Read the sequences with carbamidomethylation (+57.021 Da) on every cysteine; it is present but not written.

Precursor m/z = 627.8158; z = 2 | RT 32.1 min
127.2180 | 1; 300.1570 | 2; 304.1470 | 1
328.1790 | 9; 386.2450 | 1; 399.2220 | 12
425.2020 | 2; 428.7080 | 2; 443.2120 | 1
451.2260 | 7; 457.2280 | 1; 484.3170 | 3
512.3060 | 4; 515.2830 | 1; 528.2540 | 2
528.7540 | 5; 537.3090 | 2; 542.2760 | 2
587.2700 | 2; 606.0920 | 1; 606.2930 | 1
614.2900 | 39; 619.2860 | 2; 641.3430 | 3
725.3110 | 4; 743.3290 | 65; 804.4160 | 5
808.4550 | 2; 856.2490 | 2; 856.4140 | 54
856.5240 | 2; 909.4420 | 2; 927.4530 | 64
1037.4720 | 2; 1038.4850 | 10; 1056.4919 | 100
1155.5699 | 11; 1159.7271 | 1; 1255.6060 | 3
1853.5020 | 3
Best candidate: VVEALEYFER - 99%
Precursor error: -9.7 ppm
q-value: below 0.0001
Protein: Uncharacterized protein (PDIGIT_LOCUS7225, A0A9W4UDG2)
Position in protein: 569-578
Organism: Periconia digitata
Observed mass: 1253.617 Da
Stretches of unproven order: F8-R10
What each peak is:
ion	m/z
y3	451.23
y4	614.29
y5	743.33
y6	856.41
y6(2+)	428.71
y7	927.45
y8	1056.49
y8(2+)	528.75
y9	1155.57
b3	328.18
b4	399.22
b5	512.31
b6	641.34
b7	804.42
y5-H2O	725.31
y7-H2O	909.44
y8-H2O	1038.49
internal EALE	443.21

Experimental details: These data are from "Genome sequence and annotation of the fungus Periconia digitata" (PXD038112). Sample organism: Periconia digitata. Sample conditions: strain: Y3 (CNCM I-4278); material: mycelium. Digestion of the proteins employed trypsin. The peptides were measured on timsTOF Pro.